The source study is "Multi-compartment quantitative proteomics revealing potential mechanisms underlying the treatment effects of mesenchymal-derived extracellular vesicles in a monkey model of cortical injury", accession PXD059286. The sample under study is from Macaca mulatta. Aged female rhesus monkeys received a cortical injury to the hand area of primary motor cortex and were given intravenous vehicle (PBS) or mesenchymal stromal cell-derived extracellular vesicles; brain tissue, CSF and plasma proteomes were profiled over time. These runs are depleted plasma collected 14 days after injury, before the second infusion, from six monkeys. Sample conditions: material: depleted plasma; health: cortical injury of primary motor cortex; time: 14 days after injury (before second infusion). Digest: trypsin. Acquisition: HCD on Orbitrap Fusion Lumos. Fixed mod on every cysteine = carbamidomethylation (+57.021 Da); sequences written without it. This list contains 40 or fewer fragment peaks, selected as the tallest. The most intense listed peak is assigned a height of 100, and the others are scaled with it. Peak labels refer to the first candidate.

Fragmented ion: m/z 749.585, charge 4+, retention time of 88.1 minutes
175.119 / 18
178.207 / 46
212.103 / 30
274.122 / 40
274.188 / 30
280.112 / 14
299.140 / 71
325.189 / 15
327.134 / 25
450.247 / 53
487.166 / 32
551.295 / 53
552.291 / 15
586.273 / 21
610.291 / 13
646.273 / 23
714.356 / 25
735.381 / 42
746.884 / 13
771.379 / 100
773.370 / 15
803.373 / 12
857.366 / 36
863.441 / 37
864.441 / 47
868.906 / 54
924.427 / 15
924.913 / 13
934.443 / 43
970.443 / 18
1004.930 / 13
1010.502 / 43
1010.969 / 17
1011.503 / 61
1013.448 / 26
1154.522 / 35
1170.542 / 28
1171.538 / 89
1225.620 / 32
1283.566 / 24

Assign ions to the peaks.
y(1) +R 175.12 | y(4) +GAF 450.25 | y(5) +T 551.30 | y(6) +Y 714.36 | y(7) +G 771.38 | y(8) +Y 934.44 | y(10) +GY 1154.52 | y(11) +E 1283.57 | y(15)^2 868.91 | y(17)^2 +CE 1013.45 | b(2) +LC 274.12 | b(6) 646.27 | b(8) +PN 857.37 | b(9) +L 970.44 | y(16)-H2O^2 924.43 | y(16)-NH3^2 924.91 | y(17)-NH3^2 1004.93 | int. PN 212.10 | int. YY-CO 299.14 | int. PNL 325.19 | int. YY 327.13

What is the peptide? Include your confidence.
LCMGPSPNLCEPNNKEGYYGYTGAFR
P(correct): 99%
Alternatives: nothing close

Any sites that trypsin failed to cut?
missed=1; after K15.

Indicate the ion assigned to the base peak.
mz=771.379; ion=y(7); description=the last 7 residues (GYTGAFR), charge 1+

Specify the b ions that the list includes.
b2, b6, b8 and b9.

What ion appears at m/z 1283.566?
At m/z 1283.566: y(11), corresponding to the last 11 residues (EGYYGYTGAFR), charge 1+.